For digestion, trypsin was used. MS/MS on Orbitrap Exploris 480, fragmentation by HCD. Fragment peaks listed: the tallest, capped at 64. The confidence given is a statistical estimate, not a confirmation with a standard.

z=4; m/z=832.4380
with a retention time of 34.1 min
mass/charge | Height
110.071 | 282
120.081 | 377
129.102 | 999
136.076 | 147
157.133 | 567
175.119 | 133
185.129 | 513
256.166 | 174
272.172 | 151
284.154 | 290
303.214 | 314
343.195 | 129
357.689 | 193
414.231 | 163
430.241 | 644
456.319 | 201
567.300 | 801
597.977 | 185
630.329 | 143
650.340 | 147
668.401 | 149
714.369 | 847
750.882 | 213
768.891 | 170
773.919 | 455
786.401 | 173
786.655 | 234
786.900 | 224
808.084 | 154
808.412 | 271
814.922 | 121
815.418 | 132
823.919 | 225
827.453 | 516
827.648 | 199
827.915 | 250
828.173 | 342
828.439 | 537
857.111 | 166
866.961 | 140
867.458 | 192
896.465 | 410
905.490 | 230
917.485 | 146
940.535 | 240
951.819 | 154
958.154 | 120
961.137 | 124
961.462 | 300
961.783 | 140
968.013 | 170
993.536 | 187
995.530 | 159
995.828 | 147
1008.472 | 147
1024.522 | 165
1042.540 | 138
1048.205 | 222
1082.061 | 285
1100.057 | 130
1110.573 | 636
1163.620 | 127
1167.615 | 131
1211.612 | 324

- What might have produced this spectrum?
  ALASMGVKFPEGSFIKYNSGNSTLLFHGTPR - good, 90%

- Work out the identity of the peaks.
  imm. H at 110.071 | imm. F at 120.081 | imm. Y at 136.076 | a2 at 157.133 | y1 at 175.119 | b2 at 185.129 | b3 at 256.166 | y2 at 272.172 | y5²⁺ at 284.154 | b4 at 343.195 | y6²⁺ at 357.689 | y7²⁺ at 414.231 | y4 at 430.241 | y5 at 567.300 | y16³⁺ at 597.977 | b7 at 630.329 | y12²⁺ at 650.340 | y6 at 714.369 | y14²⁺ at 750.882 | y29⁴⁺ at 786.401 | y29⁴⁺ M+1 at 786.655 | y29⁴⁺ M+2 at 786.900 | y22³⁺ at 808.084 | y22³⁺ M+1 at 808.412 | y7 at 827.453 | precursor-NH3⁴⁺ at 828.173 | y16²⁺ at 896.465 | b9 at 905.490 | y8 at 940.535 | y28³⁺ at 1024.522 | y29³⁺ at 1048.205 | b21²⁺ at 1100.057 | y22²⁺ at 1211.612